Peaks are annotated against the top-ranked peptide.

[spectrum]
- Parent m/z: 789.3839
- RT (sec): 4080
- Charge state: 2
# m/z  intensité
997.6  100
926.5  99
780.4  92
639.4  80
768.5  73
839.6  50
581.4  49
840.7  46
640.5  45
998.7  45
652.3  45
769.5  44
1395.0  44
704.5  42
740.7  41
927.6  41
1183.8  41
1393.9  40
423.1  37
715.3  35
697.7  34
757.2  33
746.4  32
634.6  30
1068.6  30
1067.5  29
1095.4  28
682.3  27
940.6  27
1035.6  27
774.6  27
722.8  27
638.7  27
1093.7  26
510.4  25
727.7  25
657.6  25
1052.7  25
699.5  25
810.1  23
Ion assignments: y_5 (639.4) | y_6 +E (768.5) | y_7 +A (839.6) | y_8 +S (926.5) | y_9 +A (997.6) | y_10 +A (1068.6) | y_11 +D (1183.8) | y_13 +PI (1393.9) | y_13²⁺ (697.7) | b_5 (510.4) | b_6 +A (581.4) | b_7 +A (652.3) | prec-H2O²⁺ (780.4) | y_6 M+1 (769.5) | y_8 M+1 (927.6) | y_9 M+1 (998.7)
Best match: SPPIDAASAEPYGFR
Match probability: 99%
Modifications: none | Calculated mass: 1576.7522 Da | Precursor error: +0.7 ppm | Cleavages seen: 8 of 14 | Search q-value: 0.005 | From protein: Microtubule-associated protein 1B (MAP1B, P46821) | Taxon: Homo sapiens | Peptide ends: one end was not made by the enzyme | Residues whose order the peaks leave open: S1-P2, P3-I4, P11-R15

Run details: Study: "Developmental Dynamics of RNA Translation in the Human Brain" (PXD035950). Sample organism: Homo sapiens. Recorded for this sample: material: cerebral cortex; time: prenatal. Peptides were produced with trypsin as the protease. MS2 spectra: CID, acquired on LTQ Orbitrap Velos. Fragments were measured at unit resolution, so match them within 0.5 m/z.